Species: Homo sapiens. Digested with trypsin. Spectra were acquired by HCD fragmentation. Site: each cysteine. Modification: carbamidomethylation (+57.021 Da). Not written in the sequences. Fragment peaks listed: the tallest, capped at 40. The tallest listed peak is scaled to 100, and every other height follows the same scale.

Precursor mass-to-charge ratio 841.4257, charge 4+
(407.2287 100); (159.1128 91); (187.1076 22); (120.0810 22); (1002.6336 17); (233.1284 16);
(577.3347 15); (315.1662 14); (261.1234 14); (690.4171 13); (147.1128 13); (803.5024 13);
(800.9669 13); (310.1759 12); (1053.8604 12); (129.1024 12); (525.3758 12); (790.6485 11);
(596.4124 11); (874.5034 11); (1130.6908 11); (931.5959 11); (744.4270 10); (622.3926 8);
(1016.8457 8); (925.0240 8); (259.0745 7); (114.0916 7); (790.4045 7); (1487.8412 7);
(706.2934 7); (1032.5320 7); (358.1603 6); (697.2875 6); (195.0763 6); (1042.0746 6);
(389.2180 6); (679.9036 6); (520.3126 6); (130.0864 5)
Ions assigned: 147.1128 = y1; 310.1759 = y2; 407.2287 = y3; 520.3126 = y4; 577.3347 = y5; 690.4171 = y6; 803.5024 = y7; 931.5959 = y8; 1002.6336 = y9; 1130.6908 = y10; 622.3926 = y11^2; 679.9036 = y12^2; 1487.8412 = y13; 744.4270 = y13^2; 800.9669 = y14^2; 874.5034 = y15^2; 925.0240 = y16^2; 1042.0746 = y18^2; 1016.8457 = y26^3; 187.1076 = b2; 315.1662 = b3; 129.1024 = y1-H2O; 130.0864 = y1-NH3; 389.2180 = y3-H2O; 159.1128 = a2; 233.1284 = int PY-CO; 261.1234 = int PY; 358.1603 = int LED; 120.0810 = imm. F
Proposed sequence: SVQMM[+15.9949]TQSHSFSFTFLEDLQAKILGIPYK
Chance of being right: 0.60
Alternative assignments: SVQM[+15.9949]MTQSHSFSFTFLEDLQAKILGIPYK - 0.35
Too few site-determining ions to place the modification firmly.
Source protein: Serpin B13 (SERPINB13, Q9UIV8)
Residues: 210-238
Taxon: Homo sapiens